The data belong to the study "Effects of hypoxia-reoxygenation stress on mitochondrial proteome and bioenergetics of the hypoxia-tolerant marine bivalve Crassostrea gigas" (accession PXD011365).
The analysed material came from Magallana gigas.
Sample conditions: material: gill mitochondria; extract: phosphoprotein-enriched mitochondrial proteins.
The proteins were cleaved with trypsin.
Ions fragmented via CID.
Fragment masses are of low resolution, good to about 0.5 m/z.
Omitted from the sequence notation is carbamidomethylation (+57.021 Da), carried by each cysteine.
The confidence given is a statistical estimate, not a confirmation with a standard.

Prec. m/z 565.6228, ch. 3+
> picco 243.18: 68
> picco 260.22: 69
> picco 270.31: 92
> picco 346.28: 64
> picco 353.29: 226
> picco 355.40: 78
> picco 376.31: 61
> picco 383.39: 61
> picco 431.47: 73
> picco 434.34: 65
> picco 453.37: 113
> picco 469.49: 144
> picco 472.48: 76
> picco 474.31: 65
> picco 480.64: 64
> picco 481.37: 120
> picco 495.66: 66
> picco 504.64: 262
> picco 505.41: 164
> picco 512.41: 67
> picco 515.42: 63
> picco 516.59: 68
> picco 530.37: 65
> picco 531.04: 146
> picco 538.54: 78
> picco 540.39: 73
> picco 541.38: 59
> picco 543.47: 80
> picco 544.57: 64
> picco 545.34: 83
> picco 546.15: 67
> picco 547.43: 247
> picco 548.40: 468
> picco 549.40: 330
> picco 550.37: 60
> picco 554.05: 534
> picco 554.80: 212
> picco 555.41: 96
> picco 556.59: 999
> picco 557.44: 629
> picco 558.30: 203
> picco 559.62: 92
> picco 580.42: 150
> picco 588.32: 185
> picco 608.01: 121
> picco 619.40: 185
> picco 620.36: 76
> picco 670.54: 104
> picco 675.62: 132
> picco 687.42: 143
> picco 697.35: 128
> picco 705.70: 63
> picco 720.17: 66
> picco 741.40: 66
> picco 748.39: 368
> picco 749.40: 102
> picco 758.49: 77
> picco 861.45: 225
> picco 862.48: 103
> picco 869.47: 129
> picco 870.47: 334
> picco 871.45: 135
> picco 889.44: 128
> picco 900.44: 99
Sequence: EGRPPTDALAVNQGNR (90%)
Modified residues: none | Formula: C69H115N25O25 | Calculated monoisotopic mass: 1693.8496 Da | Bond coverage: 5 of 15 | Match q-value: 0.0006 | Observed mass: 1693.847 Da
Identified fragments:
m/z 554.05: b11++
m/z 504.64: b10++
m/z 588.32: y5
m/z 469.49: b9++
m/z 687.42: y6
m/z 675.62: b13++
m/z 545.34: b11-H2O++
m/z 758.49: y7
m/z 741.40: y7-NH3
m/z 474.31: y4
m/z 346.28: y3